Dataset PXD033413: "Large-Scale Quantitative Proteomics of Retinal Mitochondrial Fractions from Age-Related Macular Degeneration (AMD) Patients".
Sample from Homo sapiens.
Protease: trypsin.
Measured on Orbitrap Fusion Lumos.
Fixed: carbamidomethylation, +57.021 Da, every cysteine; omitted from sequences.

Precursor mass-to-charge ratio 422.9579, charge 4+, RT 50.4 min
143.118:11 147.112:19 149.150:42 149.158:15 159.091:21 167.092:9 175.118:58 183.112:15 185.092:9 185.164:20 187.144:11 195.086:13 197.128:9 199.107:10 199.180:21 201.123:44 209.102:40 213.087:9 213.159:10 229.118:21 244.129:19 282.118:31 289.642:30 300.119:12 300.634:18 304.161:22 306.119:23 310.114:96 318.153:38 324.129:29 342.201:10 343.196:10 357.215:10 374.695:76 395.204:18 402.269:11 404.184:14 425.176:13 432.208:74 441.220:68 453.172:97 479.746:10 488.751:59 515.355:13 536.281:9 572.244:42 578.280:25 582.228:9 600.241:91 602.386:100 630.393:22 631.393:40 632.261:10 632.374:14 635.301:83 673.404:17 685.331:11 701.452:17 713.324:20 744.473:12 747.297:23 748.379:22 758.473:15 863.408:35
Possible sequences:
  HADEFLLDLGHHER (prob. 0.99)
PTMs: none
Elemental formula: C74H109N23O23
Monoisotopic mass: 1687.8067 Da
Precursor error: -2.5 ppm
Share of listed intensity explained: 59%
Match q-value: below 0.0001
Source protein: Alpha-(1,6)-fucosyltransferase (FUT8, Q9BYC5)
Location: 148-161
Precursor neutral mass: 1687.802 Da
Marked peaks: GH-CO internal (167.092); y1 (175.118); GH internal (195.086); LD-CO internal (201.123); b2 (209.102); LD internal (229.118); y4++ (289.642); y2 (304.161); b3-H2O (306.119); y5++ (318.153); b3 (324.129); LLD internal (342.201); y6++ (374.695); a4 (425.176); y7++ (432.208); y3 (441.220); b4 (453.172); y8-H2O++ (479.746); y8++ (488.751); a5 (572.244); y4 (578.280); b5-H2O (582.228); b5 (600.241); y5 (635.301); a6 (685.331); b6 (713.324); y6 (748.379); y7 (863.408)
Probably mixed in: SGVSLAALK, 2+, precursor 423.26. Ions: y1 (147.112); b3 (244.129); y4 (402.269); y5 (515.355); y6 (602.386); y7 (701.452); y8 (758.473)